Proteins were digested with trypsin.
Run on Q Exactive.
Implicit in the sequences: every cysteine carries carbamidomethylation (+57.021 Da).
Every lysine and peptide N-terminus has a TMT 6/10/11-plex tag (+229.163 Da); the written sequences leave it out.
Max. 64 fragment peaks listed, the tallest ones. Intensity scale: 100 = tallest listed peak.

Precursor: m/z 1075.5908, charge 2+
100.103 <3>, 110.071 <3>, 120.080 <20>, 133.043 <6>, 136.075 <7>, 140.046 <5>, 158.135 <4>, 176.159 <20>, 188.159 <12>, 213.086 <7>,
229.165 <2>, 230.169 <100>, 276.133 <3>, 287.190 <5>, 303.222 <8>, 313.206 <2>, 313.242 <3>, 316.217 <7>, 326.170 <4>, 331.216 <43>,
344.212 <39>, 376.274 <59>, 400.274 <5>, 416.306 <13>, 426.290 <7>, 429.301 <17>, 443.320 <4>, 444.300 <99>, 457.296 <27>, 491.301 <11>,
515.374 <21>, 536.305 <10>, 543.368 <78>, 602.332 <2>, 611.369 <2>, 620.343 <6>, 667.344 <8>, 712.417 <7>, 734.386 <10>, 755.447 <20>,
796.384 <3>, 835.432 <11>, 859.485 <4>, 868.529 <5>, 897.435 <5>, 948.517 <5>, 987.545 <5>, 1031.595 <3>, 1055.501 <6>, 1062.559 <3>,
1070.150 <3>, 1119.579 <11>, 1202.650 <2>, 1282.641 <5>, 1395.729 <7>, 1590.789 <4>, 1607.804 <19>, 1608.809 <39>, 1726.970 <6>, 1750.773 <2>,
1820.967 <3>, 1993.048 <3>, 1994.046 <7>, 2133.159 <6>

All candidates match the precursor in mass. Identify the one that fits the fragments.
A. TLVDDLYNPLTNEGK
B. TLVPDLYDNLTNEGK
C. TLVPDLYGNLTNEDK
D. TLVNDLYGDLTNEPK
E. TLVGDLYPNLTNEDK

It is C, TLVPDLYGNLTNEDK.

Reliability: very high
Peak annotations: 376.274 is y(1) | 491.301 is y(2) | 620.343 is y(3) | 734.386 is y(4) | 835.432 is y(5) | 948.517 is y(6) | 1062.559 is y(7) | 1119.579 is y(8) | 1282.641 is y(9) | 1395.729 is y(10) | 1607.804 is y(12) | 331.216 is b(1) | 444.300 is b(2) | 543.368 is b(3) | 755.447 is b(5) | 868.529 is b(6) | 1031.595 is b(7) | 1202.650 is b(9) | 602.332 is y(3)-18 | 1590.789 is y(12)-17 | 426.290 is b(2)-18 | 303.222 is a(1) | 416.306 is a(2) | 515.374 is a(3) | 213.086 is internal-PD | 326.170 is internal-PDL | 136.075 is imm. Y | 230.169 is intact tag